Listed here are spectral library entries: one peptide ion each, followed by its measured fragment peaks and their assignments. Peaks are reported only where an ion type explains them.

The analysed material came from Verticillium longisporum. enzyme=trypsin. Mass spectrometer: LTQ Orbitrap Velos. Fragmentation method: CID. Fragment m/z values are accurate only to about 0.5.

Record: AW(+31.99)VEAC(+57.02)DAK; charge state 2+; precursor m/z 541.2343
218.16 9 y2
290.14 41 b2
347.22 6 y6^2
361.28 6 a3
389.11 18 b3
493.24 21 y4
518.38 38 b4
531.75 82 precursor-18^2
564.27 30 y5
693.39 65 y6
792.31 100 y7
864.36 11 b7
935.37 6 b8
P(correct): 90%

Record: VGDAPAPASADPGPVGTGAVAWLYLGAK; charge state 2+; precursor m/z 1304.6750
511.23 3 b6
551.44 3 y5
664.32 2 y6
748.25 3 b9-18
766.55 2 b9
829.21 3 y17^2
837.59 4 b10
850.54 7 y7
921.49 7 y8
922.47 2 y8 M+1
934.47 10 b11-18
935.63 1 b11-18 M+1
952.34 45 b11
953.45 6 b11 M+1
1020.70 4 y9
1040.58 3 y22-18^2
1049.79 30 y22^2
1088.46 2 b13-18
1106.55 4 b13
1133.84 34 y24^2
1148.62 5 y11
1149.72 2 y11 M+1
1169.28 14 y25^2
1249.69 2 y12
1460.67 2 b17
1502.77 7 y15
1503.89 2 y15 M+1
1559.82 3 y16
1656.85 100 y17
1657.87 44 y17 M+1
1687.75 4 b20
1688.91 2 b20 M+1
1758.92 4 b21
1771.91 16 y18
1773.04 8 y18 M+1
1842.95 4 y19
1843.98 2 y19 M+1
1930.10 8 y20
1931.14 4 y20 M+1
1944.83 2 b22
P(correct): 99%

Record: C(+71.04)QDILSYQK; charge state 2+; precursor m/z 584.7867
257.31 4 y2-18
258.27 5 y2-17
303.17 20 b2
418.32 22 b3
438.30 21 y3
525.30 69 y4
526.33 7 y4 M+1
531.22 32 b4
575.70 38 precursor-18^2
638.44 56 y5
639.56 5 y5 M+1
644.35 17 b5
731.44 5 b6
751.52 17 y6
866.46 100 y7
867.46 10 y7 M+1
894.41 9 b7
1004.46 5 b8-18
1022.51 8 b8
P(correct): 90%